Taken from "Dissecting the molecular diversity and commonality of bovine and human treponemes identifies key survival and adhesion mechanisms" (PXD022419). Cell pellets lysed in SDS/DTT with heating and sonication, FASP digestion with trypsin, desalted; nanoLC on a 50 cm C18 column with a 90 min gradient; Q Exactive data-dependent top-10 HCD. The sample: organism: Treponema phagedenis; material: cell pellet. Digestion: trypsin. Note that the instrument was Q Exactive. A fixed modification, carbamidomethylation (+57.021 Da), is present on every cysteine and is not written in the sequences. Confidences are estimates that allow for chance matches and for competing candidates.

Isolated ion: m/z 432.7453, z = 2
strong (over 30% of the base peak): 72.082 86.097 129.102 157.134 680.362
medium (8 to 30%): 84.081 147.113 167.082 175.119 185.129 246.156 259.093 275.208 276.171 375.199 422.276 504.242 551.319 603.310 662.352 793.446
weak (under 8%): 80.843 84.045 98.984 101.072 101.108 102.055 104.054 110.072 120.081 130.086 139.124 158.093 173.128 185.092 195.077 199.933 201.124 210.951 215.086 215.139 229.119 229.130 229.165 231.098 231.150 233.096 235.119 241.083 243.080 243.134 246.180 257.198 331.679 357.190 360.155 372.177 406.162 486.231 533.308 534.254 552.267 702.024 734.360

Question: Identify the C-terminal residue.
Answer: K, lysine.

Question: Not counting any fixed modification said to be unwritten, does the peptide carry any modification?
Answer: No, there is none to report.

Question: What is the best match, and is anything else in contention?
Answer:
1. AIEEFKK (0.99)

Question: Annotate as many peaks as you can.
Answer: y1 147.113, y2 275.208, y3 422.276, y4 551.319, y5 680.362, y6 793.446, b2 185.129, y1-H2O 129.102, y1-NH3 130.086, y2-H2O 257.198, y4-H2O 533.308, y5-H2O 662.352, y5-H2O^2 331.679, a2 157.134, IE-CO internal 215.139, EE-CO internal 231.098, EE-H2O internal 241.083, IE internal 243.134, EE internal 259.093, FK internal 276.171, IEE internal 372.177, EEF internal 406.162, EEFK internal 534.254, immonium E-H2O 84.045, immonium K-NH3 84.081, immonium L/I 86.097, immonium K 101.108, immonium E 102.055, immonium F 120.081